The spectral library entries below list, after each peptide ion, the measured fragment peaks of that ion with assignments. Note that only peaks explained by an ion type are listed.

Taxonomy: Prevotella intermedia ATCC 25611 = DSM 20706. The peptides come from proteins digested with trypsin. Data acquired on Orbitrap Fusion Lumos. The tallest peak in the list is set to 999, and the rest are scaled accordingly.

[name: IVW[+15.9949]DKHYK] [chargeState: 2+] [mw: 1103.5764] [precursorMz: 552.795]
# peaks
84.081 = 72 [imm. K-NH3]; 86.097 = 551 [imm. L/I];
101.107 = 22 [imm. K]; 110.072 = 47 [imm. H];
129.103 = 175 [y1-H2O]; 130.087 = 83 [y1-NH3];
136.076 = 61 [imm. Y]; 147.113 = 153 [y1];
185.166 = 999 [a2]; 213.161 = 241 [b2];
292.167 = 28 [y2-H2O]; 301.132 = 75 [internal HY];
302.151 = 22 [internal VW[+15.9949]]; 310.178 = 136 [y2];
318.110 = 46 [internal W[+15.9949]D]; 429.228 = 51 [y3-H2O];
437.717 = 392 [y6-H2O++]; 446.205 = 52 [internal W[+15.9949]DK];
446.722 = 308 [y6++]; 447.237 = 269 [y3];
487.251 = 85 [y7-H2O++]; 496.257 = 262 [y7++];
530.263 = 21 [b4]; 543.794 = 73 [precursor-H2O++];
575.333 = 200 [y4]; 583.265 = 49 [internal W[+15.9949]DKH];
690.361 = 207 [y5]; 777.409 = 157 [b6-H2O];
874.427 = 394 [y6-H2O]; 892.436 = 675 [y6];
958.488 = 40 [b7]; 973.493 = 35 [y7-H2O];
991.506 = 160 [y7]
Chance of being right: 90%

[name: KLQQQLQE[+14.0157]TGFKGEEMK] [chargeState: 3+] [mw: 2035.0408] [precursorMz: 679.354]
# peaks
120.080 = 176 [imm. F]; 129.102 = 999 [y1-H2O];
130.086 = 180 [y1-NH3]; 147.112 = 437 [y1];
242.150 = 139 [internal LQ]; 278.153 = 418 [y2];
316.113 = 91 [internal GEE]; 370.246 = 94 [b3];
498.265 = 105 [internal LQQQ]; 513.750 = 187 [y9++];
585.280 = 98 [y10++]; 593.259 = 403 [y5];
609.334 = 165 [b5-NH3]; 626.362 = 376 [b5];
640.799 = 145 [y11-NH3++]; 673.350 = 226 [precursor-H2O+++];
673.680 = 439 [precursor-NH3+++]; 705.849 = 102 [y12++];
721.354 = 224 [y6]; 722.421 = 95 [b6-NH3];
739.446 = 419 [b6]; 825.398 = 264 [y14-NH3++];
833.907 = 184 [y14++]; 850.480 = 125 [b7-NH3];
867.503 = 375 [b7]; 868.426 = 173 [y7];
871.442 = 116 [b15-NH3++]; 879.954 = 320 [b15++];
888.932 = 138 [y15-H2O++]; 889.428 = 257 [y15-NH3++];
897.938 = 240 [y15++]; 925.443 = 660 [y8];
945.971 = 112 [y16-NH3++]; 954.477 = 234 [y16++];
1010.562 = 133 [b8]; 1026.490 = 617 [y9];
1169.547 = 440 [y10]; 1280.588 = 99 [y11-NH3];
1297.607 = 141 [y11]; 1315.697 = 165 [b11]
Chance of being right: 90%

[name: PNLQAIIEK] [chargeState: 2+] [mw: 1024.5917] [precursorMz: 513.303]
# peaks
84.080 = 77 [imm. K-NH3]; 86.096 = 249 [imm. L/I];
101.071 = 49 [imm. Q]; 102.055 = 65 [imm. E];
129.102 = 277 [y1-H2O]; 130.086 = 191 [y1-NH3];
147.113 = 407 [y1]; 184.108 = 206 [a2];
185.129 = 40 [internal AI]; 195.076 = 44 [b2-NH3];
200.103 = 46 [internal QA]; 200.139 = 51 [internal NL-CO];
212.103 = 999 [b2]; 228.134 = 46 [internal NL];
242.150 = 69 [internal LQ]; 243.134 = 52 [internal IE];
258.145 = 305 [y2-H2O]; 276.155 = 309 [y2];
297.192 = 48 [a3]; 298.213 = 50 [internal AII];
313.187 = 231 [internal LQA]; 325.187 = 350 [b3];
356.193 = 43 [internal NLQ]; 389.240 = 424 [y3];
426.271 = 175 [internal LQAI]; 427.230 = 150 [internal NLQA];
436.219 = 164 [b4-NH3]; 453.246 = 154 [b4];
496.284 = 68 [a5]; 502.323 = 190 [y4];
504.791 = 112 [precursor-NH3++]; 507.256 = 184 [b5-NH3];
524.283 = 270 [b5]; 573.360 = 469 [y5];
609.370 = 45 [a6]; 620.340 = 79 [b6-NH3];
637.367 = 239 [b6]; 683.409 = 59 [y6-H2O];
684.394 = 165 [y6-NH3]; 701.419 = 376 [y6];
733.424 = 37 [b7-NH3]; 814.503 = 599 [y7];
911.520 = 101 [y8-NH3]; 928.545 = 624 [y8]
Chance of being right: 99%

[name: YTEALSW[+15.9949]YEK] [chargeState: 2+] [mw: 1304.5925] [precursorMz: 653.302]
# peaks
102.055 = 41 [imm. E]; 129.102 = 94 [y1-H2O];
130.086 = 46 [y1-NH3]; 136.075 = 999 [imm. Y];
147.112 = 137 [y1]; 201.087 = 35 [internal EA];
201.123 = 29 [internal LS]; 203.102 = 83 [internal TE-CO];
213.086 = 41 [internal TE-H2O]; 231.097 = 109 [internal TE];
237.123 = 685 [a2]; 247.107 = 303 [b2-H2O];
258.145 = 85 [y2-H2O]; 265.118 = 334 [b2];
272.102 = 34 [internal SW[+15.9949]-H2O]; 276.155 = 72 [y2];
290.113 = 92 [internal SW[+15.9949]]; 293.113 = 41 [internal YE];
302.134 = 140 [internal TEA]; 366.145 = 40 [internal W[+15.9949]Y];
376.150 = 181 [b3-H2O]; 394.160 = 84 [b3];
403.196 = 40 [internal LSW[+15.9949]]; 439.218 = 251 [y3];
447.187 = 31 [b4-H2O]; 453.176 = 28 [internal SW[+15.9949]Y];
465.198 = 82 [b4]; 495.186 = 38 [internal W[+15.9949]YE];
582.219 = 38 [internal SW[+15.9949]YE]; 641.292 = 206 [y4];
728.324 = 527 [y5]; 841.408 = 394 [y6];
912.444 = 570 [y7]; 1023.475 = 143 [y8-H2O];
1041.486 = 679 [y8]; 1142.534 = 318 [y9]
Chance of being right: 90%